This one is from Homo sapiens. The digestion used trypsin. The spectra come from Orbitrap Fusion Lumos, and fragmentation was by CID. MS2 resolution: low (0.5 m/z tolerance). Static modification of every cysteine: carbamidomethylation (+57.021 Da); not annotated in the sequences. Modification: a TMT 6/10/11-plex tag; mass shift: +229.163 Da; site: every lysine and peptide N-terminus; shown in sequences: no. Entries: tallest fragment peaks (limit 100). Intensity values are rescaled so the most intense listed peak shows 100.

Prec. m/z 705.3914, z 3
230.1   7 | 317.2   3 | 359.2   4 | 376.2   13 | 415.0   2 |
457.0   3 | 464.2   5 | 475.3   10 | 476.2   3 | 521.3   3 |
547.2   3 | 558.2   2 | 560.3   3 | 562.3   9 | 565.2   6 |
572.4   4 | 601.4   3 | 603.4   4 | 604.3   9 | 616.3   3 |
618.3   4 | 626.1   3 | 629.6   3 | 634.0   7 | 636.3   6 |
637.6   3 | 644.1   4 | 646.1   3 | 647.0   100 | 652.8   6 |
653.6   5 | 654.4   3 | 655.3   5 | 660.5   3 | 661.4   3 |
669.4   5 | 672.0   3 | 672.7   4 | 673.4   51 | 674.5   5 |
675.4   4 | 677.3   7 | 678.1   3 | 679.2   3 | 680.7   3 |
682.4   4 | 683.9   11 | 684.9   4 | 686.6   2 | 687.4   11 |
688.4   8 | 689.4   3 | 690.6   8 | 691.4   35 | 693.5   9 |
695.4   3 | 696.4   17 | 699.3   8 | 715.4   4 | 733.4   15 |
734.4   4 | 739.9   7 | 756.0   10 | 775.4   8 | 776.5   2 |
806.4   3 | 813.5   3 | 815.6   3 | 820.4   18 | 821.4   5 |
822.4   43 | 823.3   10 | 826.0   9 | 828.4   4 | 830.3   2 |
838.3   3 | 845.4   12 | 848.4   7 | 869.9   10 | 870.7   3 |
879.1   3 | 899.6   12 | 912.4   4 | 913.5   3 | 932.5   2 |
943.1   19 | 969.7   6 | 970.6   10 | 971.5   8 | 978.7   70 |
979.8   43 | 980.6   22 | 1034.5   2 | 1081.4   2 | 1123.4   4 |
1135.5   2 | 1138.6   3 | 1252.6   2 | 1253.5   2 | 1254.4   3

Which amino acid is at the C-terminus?
K, lysine.

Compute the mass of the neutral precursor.
2113.152 Da, i.e. (m/z − 1.00728) × 3.

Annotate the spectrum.
376.2 → y1 +K
475.3 → y2 +V
604.3 → y3 +E
733.4 → y4 +E
848.4 → y5 +D
603.4 → y6^2 +K
647.0 → y7^2 +S
739.9 → y9^2 +AD
775.4 → y10^2 +A
826.0 → y11^2 +T
899.6 → y12^2 +F
317.2 → b1 +S
464.2 → b2 +F
565.2 → b3 +T
636.3 → b4 +A
822.4 → b6 +AD
691.4 → b9^2 +SKD
756.0 → b10^2 +E
820.4 → b11^2 +E
869.9 → b12^2 +V
359.2 → y1-NH3
715.4 → y4-H2O
618.3 → b4-H2O
476.2 → y2 iso1
734.4 → y4 iso1
823.3 → b6 iso1

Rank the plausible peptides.
SFTAADSKDEEVK
Confidence: confident

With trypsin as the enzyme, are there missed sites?
Missed sites: 1, after K8.

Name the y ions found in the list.
y1, y2, y3, y4, y5, y6, y7, y9, y10, y11 and y12.